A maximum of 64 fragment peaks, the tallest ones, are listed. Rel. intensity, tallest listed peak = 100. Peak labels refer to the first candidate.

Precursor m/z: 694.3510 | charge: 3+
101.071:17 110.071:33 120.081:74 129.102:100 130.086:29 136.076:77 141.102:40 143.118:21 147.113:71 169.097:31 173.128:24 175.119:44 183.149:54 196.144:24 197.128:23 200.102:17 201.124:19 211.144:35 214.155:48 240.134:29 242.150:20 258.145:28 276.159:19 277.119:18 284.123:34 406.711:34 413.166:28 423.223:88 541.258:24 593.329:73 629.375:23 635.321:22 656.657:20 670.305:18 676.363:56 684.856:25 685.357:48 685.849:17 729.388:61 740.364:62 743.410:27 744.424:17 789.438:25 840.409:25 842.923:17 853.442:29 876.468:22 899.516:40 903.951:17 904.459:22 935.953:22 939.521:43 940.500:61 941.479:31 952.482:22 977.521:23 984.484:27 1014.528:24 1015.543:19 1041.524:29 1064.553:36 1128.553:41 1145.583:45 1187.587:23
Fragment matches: 147.113 (y1 +K) | 423.223 (y3 +FE) | 593.329 (y5 +GI) | 740.364 (y6 +M(+15.99)) | 853.442 (y7 +L) | 1041.524 (y9 +TS) | 1128.553 (y10 +S) | 842.923 (y15++) | 935.953 (y17++ +AD) | 984.484 (y18++ +P) | 656.657 (y18+++) | 211.144 (b2 +IP) | 840.409 (b8) | 129.102 (y1-H2O) | 130.086 (y1-NH3) | 258.145 (y2-H2O) | 676.363 (y6-CH4SO) | 952.482 (y18-CH4SO++) | 183.149 (a2) | 284.123 (int(PAD)) | 413.166 (int(PADE)) | 541.258 (int(PADEK)) | 670.305 (int(PADEKE)) | 120.081 (F immonium)
Proposed peptides: {"IPADEKEGLSTSLM(+15.99)GIFEK": 0.99}
Modified residues: oxidation on M14; Theoretical neutral mass: 2080.0398 Da; Bonds covered: 11 of 18; Precursor neutral mass: 2080.031 Da; Order not shown by the fragments: A3-D4, E5-G8, T11-S12, G15-I16, F17-E18

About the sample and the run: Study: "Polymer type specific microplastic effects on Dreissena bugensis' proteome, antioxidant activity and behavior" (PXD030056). The biological material was derived from Dreissena rostriformis bugensis. Conditions of this sample: material: digestive gland. Enzyme used for proteolysis: trypsin. The mass spectrometer was Q Exactive HF-X.